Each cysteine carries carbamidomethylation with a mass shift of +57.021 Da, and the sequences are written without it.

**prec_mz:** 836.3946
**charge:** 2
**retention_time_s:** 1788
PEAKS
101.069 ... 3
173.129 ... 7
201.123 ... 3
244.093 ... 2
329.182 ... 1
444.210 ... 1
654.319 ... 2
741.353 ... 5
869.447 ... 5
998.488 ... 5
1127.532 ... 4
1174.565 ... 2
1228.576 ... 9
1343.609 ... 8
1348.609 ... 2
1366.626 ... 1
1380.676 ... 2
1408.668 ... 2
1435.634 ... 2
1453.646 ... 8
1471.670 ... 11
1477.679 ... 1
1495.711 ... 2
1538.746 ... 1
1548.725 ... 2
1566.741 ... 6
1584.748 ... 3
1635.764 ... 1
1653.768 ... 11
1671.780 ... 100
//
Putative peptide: SLQDTEEKSRSFSAS - near certain
Theoretical neutral mass: 1670.7748 Da; Error: -0.1 ppm; Share of listed intensity explained: 92%; Backbone bonds with an ion: 13 of 14; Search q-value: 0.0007; Protein match: Pro-glucagon (GCG, P01275); Protein positions: 22-36; Observed mass: 1670.775 Da; Residues the ladder does not order: S11-F12
Peak labels:
* 101.07 = immonium Q
* 173.13 = a2
* 201.12 = b2
* 244.09 = int QD
* 329.18 = b3
* 444.21 = b4
* 654.32 = y6
* 741.35 = y7
* 869.45 = y8
* 998.49 = y9
* 1127.53 = y10
* 1174.57 = b10
* 1228.58 = y11
* 1343.61 = y12
* 1380.68 = a12
* 1408.67 = b12
* 1453.65 = y13-H2O
* 1471.67 = y13
* 1477.68 = b13-H2O
* 1495.71 = b13
* 1538.75 = a14
* 1548.73 = b14-H2O
* 1566.74 = b14
* 1584.75 = y14
* 1671.78 = precursor

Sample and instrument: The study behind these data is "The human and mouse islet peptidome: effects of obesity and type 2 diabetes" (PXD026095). The study's record names Homo sapiens and Mus musculus. Proteolytic digestion was not part of the sample preparation. Instrument used: Q Exactive.